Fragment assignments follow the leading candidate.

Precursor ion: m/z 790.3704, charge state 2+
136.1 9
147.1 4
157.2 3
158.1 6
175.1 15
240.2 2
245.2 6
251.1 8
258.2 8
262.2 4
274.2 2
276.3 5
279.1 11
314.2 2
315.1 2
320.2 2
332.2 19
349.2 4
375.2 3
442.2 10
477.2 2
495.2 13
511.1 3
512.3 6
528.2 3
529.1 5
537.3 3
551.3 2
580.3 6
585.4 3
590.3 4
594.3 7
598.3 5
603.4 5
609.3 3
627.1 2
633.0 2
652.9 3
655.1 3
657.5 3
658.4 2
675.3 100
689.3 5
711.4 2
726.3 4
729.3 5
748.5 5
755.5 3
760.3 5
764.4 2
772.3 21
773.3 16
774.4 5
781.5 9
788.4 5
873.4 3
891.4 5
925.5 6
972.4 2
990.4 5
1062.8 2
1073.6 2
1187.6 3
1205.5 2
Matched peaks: 147.1: y(1), 276.3: y(2), 590.3: y(5), 788.4: y(7), 925.5: y(8), 655.1: b(6), 891.4: b(8), 990.4: b(9), 1205.5: b(11), 258.2: y(2)-H2O, 873.4: b(8)-H2O, 972.4: b(9)-H2O, 1187.6: b(11)-H2O, 781.5: p-H2O 2+
Shortlist:
1. EGESDHHVVTNVEK	very strong, 99%
Elemental formula: C65H102N20O26
Theoretical neutral mass: 1578.7274 Da
Precursor error: -0.7 ppm
Backbone bonds with an ion: 7 of 13
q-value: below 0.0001
Source protein: PDZ domain-containing protein 8 (PDZD8, Q8NEN9)
Protein's organism: Homo sapiens

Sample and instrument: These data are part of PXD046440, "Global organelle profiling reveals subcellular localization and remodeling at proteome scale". Species listed for the study: Homo sapiens and Human coronavirus OC43. The sample: strain: HEK293; material: cells. Proteolysis was carried out with trypsin. Measured on Orbitrap Fusion Lumos (HCD). Fragment m/z values are accurate only to about 0.5.